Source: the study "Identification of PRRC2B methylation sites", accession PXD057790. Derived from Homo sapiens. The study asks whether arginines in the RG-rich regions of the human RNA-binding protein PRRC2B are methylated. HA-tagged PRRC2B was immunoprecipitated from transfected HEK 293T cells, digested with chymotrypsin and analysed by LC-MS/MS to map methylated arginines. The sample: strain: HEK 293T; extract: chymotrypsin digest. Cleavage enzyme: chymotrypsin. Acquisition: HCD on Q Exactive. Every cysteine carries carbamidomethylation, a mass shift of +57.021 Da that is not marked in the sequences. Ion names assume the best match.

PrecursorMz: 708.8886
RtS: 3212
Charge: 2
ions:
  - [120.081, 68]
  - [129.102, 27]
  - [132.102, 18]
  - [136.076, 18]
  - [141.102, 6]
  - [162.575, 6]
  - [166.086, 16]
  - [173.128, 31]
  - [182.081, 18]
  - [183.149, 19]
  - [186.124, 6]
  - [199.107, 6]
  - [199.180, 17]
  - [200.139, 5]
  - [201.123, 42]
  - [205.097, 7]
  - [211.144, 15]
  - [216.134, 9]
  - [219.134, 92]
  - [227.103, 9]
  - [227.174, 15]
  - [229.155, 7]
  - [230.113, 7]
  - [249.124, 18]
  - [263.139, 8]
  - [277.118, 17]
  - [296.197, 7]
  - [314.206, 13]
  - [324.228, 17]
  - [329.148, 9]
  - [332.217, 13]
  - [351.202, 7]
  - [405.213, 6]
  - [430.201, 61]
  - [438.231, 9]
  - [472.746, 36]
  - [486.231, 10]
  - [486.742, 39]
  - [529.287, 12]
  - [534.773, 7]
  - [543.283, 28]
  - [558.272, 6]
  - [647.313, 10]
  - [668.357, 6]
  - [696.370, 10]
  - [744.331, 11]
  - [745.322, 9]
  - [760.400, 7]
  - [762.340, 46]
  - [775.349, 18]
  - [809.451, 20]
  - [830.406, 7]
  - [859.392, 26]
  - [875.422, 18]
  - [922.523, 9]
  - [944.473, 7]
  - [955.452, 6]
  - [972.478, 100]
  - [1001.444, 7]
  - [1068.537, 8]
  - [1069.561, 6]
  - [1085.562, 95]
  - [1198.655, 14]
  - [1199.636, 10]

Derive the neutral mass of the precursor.
It comes to 1415.763 Da, via (m/z − 1.00728) × 2.

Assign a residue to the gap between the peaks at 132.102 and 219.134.
Gap 87.032: serine (S), residue mass 87.032.

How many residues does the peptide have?
Residues: 13.

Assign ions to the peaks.
y1 +L = 132.10, y2 +S = 219.13, y3 +I = 332.22, b2 +FE = 277.12, b6 = 647.31, b7 +D = 762.34, b8 +P = 859.39, b8(2+) = 430.20, b9 +I = 972.48, b9(2+) = 486.74, b10 +L = 1085.56, b10(2+) = 543.28, b11 +I = 1198.66, y2-H2O = 201.12, y3-H2O = 314.21, b5-H2O = 558.27, b7-H2O = 744.33, b9-NH3 = 955.45, b10-NH3 = 1068.54, b10-NH3(2+) = 534.77, a2 = 249.12, internal-PI-CO = 183.15, internal-GK = 186.12, internal-IL-CO = 199.18, internal-PI = 211.14, internal-IL = 227.17, internal-PIL = 324.23, imm F = 120.08

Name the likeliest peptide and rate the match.
FEGKNADPILISL
How sure: 99%